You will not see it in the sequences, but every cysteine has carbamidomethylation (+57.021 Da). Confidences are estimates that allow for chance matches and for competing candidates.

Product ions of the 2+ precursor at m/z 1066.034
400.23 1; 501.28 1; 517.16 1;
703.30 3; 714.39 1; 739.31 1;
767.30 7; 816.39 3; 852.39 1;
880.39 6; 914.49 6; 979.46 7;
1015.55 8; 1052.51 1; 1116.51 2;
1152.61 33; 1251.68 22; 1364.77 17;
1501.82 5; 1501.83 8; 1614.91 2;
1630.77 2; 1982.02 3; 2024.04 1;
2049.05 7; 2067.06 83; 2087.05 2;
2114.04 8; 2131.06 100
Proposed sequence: (pyro)-QEM(ox)ELHLVHTSINVTPQR
P(correct): 0.99
Modified residues: cyclisation to pyroglutamate on the N-terminus and oxidation on M3; Formula: C91H147N27O30S; Explained intensity: 65%; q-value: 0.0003
Annotation: y(3) 400.23; y(4) 501.28; b(4) 517.16; b(6)-CH4SO 703.30; y(6) 714.39; a(6) 739.31; b(6) 767.30; b(7)-CH4SO 816.39; a(7) 852.39; b(7) 880.39; b(8) 979.46; y(9) 1015.55; b(9) 1116.51; y(10) 1152.61; y(11) 1251.68; y(12) 1364.77; y(13) 1501.82; y(14) 1614.91; p 2131.06

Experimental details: This sample is of Physcomitrium patens origin. The digestion used trypsin. MS instrument: LTQ Orbitrap Velos.